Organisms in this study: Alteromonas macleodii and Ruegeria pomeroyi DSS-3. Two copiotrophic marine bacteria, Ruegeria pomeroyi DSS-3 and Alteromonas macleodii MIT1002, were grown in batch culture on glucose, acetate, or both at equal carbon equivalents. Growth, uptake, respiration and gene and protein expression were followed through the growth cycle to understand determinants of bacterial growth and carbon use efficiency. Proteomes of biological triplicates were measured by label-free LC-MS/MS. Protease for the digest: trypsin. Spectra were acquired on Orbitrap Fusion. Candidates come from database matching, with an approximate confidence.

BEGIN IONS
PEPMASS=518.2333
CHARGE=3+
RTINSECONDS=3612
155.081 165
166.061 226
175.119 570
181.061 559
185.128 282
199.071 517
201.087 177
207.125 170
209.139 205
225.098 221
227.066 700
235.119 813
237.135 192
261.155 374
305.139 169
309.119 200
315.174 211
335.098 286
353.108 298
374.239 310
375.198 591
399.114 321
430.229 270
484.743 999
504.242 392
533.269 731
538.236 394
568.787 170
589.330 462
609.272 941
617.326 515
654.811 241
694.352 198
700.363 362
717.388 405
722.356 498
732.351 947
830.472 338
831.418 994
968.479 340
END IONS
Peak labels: y1 +R = 175.119, y3 +AE = 375.198, y4 +E = 504.242, y5 +L = 617.326, y6 +D = 732.351, y7 +V = 831.418, y8 +H = 968.479, y8^2 = 484.743, y9^2 +P = 533.269, y10^2 +A = 568.787, y12^2 +GD = 654.811, b2-H2O = 227.066, b4-H2O = 399.114, EA internal = 201.087, PH-CO internal = 207.125, HV-CO internal = 209.139, PH internal = 235.119, HV internal = 237.135
Candidate sequences: {"EDGDAPHVDLEAER": "99%"}
Modifications: none
Elemental formula: C63H97N19O27
Calculated monoisotopic mass: 1551.6801 Da
Precursor error: -1.3 ppm
Share of listed intensity explained: 54%
Backbone bonds with an ion: 10 of 13
Organism: Ruegeria pomeroyi
Order not shown by the fragments: E1-D2, G3-D4, A12-E13
Probable co-eluting peptide: SHAQNALIQSQLGGK, charge 3, m/z 517.95; its peaks: b2 = 225.098, y3 = 261.155, y4 = 374.239, b5 = 538.236, y6 = 589.330, b6 = 609.272, y7 = 717.388, b7 = 722.356, y8 = 830.472